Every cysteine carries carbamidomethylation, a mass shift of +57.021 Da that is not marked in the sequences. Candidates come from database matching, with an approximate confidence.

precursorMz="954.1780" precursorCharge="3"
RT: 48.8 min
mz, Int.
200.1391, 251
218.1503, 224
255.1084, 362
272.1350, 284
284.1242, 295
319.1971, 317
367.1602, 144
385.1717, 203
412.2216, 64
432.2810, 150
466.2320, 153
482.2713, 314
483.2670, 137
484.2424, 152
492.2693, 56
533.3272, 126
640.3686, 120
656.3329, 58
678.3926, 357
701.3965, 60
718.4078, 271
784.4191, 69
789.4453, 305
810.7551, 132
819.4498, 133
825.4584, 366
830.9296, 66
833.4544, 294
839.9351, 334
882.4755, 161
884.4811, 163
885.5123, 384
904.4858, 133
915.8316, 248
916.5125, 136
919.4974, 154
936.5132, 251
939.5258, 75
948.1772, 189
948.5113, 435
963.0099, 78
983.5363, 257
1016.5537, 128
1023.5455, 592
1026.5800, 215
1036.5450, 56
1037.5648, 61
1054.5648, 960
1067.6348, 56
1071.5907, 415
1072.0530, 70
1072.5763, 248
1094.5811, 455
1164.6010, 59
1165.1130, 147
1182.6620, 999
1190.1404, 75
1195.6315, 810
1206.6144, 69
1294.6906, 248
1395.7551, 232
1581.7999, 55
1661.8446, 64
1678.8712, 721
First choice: DRPLPVFGTAKPGETVTASFAGQTLTAK (confidence 99%)
Mods: none
Calculated mass: 2859.5131 Da
Error: -0.3 ppm
Matched intensity: 81%
Bond coverage: 22 of 27
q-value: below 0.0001
From protein: Sialic acid-specific 9-O-acetylesterase (CCNA_03151, A0A0H3CCH7)
Fragment annotation: {"218.15": "y2", "319.20": "y3", "432.28": "y4", "533.33": "y5", "718.41": "y7", "789.45": "y8", "936.51": "y9", "1023.55": "y10", "1094.58": "y11", "1195.63": "y12", "1294.69": "y13", "1395.76": "y14", "1581.80": "y16", "1678.87": "y17", "839.94": "y17 2+", "1190.14": "y24 2+", "915.83": "y27 3+", "272.14": "b2", "482.27": "b4", "678.39": "b6", "825.46": "b7", "882.48": "b8", "983.54": "b9", "492.27": "b9 2+", "1054.56": "b10", "1182.66": "b11", "640.37": "b12 2+", "833.45": "b16 2+", "919.50": "b18 2+", "963.01": "b19 2+", "1036.55": "b20 2+", "1072.05": "b21 2+", "1164.60": "b23 2+", "200.14": "y2-H2O", "1661.84": "y17-NH3", "830.93": "y17-H2O 2+", "255.11": "b2-NH3", "483.27": "b9-H2O 2+", "1206.61": "b24-NH3 2+", "948.18": "p-H2O 3+", "948.51": "p-NH3 3+", "284.12": "int. PGE", "385.17": "int. PGET", "412.22": "int. KPGE", "484.24": "int. PGETV"}

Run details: Sample organism: Caulobacter vibrioides. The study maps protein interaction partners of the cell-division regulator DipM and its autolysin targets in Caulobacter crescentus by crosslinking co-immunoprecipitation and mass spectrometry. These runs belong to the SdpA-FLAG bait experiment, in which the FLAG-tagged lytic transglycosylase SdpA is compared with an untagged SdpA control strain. The sample: strain: NA1000 derivative; material: cells; extract: anti-FLAG co-immunoprecipitation after formaldehyde crosslinking. Protease for the digest: trypsin. How were the spectra acquired? On Q Exactive Plus, using HCD.